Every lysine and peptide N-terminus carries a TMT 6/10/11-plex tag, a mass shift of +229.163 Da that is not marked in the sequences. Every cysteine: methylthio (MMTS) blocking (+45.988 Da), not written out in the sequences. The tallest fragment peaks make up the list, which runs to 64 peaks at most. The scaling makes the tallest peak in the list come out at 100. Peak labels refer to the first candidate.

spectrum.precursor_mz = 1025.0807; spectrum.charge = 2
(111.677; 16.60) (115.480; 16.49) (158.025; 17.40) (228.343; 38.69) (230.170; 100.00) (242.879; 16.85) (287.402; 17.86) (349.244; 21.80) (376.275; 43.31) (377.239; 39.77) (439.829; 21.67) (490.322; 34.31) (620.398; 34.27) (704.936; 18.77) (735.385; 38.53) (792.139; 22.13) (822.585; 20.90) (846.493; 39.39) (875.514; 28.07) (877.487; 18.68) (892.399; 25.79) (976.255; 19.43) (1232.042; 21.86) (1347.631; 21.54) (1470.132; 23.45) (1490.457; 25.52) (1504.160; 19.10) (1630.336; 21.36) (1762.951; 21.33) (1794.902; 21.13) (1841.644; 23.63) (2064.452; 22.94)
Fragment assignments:
ion	m/z
y1	376.275
y3	620.398
y5	846.493
b1	377.239
b2	490.322
b6	875.514
a1	349.244
cleaved tag	230.170
Candidate: FLTAVNAEQPEMLK 90%
Modifications: only the fixed ones
Formula: C87[13C]8H155N19[15N]2O26S
Monoisotopic mass: 2048.1382 Da
Precursor mass error: +4.2 ppm
Share of listed intensity explained: 39%
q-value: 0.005
Protein match: Glutathione S-transferase kappa 1 (GSTK1, U3KN22)
Organism: Oryctolagus cuniculus
Neutral mass: 2048.147 Da

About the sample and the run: The sample derives from Oryctolagus cuniculus. Recorded for this sample: strain: New Zealand White; material: left ventricular myocardium; tmt channels: daunorubicin-treated and saline control, 3 animals each. Enzymatic digestion was performed using trypsin. Instrument = Q Exactive; fragmentation = HCD.